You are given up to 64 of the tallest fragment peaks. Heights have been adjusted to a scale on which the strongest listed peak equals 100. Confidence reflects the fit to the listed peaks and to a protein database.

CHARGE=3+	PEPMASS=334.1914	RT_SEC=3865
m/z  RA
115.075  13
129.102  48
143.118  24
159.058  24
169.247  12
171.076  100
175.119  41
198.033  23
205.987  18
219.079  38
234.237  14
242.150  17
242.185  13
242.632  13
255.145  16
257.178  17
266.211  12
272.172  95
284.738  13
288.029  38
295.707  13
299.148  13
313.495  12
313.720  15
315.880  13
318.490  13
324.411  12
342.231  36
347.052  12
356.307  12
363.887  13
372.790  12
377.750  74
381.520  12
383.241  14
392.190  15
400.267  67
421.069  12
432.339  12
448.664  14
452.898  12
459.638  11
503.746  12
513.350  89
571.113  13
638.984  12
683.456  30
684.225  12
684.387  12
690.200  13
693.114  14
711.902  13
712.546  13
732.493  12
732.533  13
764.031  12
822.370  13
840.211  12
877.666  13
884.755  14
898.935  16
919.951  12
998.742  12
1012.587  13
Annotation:
mz,ion
272.17,y2
513.35,y4
377.75,y7++
400.27,y3
175.12,y1
219.08,a2
342.23,y6++
683.46,y6
242.15,int(AGL)
257.18,y4++
255.15,y2-NH3
313.72,y5++
383.24,y3-NH3
Sequences that fit:
1. DMAGLLKPR (0.99)
Mods: none
Formula: C43H77N13O12S
Theoretical neutral mass: 999.5535 Da
Precursor mass error: -1.2 ppm
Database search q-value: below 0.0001
Observed mass: 999.552 Da

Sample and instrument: Species of origin: Chlamydomonas reinhardtii. The sample was digested using trypsin. Measurements were performed with Orbitrap Fusion as the instrument.